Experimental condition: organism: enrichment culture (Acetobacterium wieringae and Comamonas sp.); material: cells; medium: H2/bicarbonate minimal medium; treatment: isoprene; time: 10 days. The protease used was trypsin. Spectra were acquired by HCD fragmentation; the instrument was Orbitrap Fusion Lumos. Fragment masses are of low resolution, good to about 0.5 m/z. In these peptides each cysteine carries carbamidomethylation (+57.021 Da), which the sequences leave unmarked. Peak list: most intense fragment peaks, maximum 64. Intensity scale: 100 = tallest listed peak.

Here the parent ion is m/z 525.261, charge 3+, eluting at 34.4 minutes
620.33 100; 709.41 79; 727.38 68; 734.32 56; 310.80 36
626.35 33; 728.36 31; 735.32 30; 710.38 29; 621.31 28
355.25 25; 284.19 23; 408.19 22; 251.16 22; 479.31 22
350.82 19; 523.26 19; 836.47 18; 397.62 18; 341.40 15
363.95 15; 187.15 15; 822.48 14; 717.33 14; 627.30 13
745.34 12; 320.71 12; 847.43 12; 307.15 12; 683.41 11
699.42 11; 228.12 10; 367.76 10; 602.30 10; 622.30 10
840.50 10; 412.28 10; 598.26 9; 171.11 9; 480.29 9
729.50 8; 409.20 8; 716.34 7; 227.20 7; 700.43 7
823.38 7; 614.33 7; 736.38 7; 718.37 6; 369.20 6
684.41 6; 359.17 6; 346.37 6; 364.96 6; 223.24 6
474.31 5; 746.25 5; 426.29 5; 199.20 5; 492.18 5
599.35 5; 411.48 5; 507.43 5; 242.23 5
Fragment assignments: a2 = 223.24, b2 = 251.16, y2 = 307.15, y5++ = 310.80, b6-H2O++ = 355.25, y6++ = 367.76, y3 = 408.19, y3 isotope = 409.20, b4 = 479.31, b4 isotope = 480.29, y4 = 523.26, y5-H2O = 602.30, y5 = 620.33, y5 isotope = 621.31, b5 = 626.35, b5 isotope = 627.30, b6-H2O = 709.41, b6-H2O isotope = 710.38, y6-H2O = 716.34, y6-NH3 = 717.33, y6-NH3 isotope = 718.37, b6 = 727.38, b6 isotope = 728.36, y6 = 734.32, y6 isotope = 735.32, b7-H2O = 822.48, b7-H2O isotope = 823.38, b7 = 840.50, y7 = 847.43
Match: HLLDFTINPDTCK
Probability: 99%
PTMs: only the fixed ones; Chemical formula: C69H108N18O22S; Theoretical neutral mass: 1572.7606 Da; Precursor neutral mass: 1572.761 Da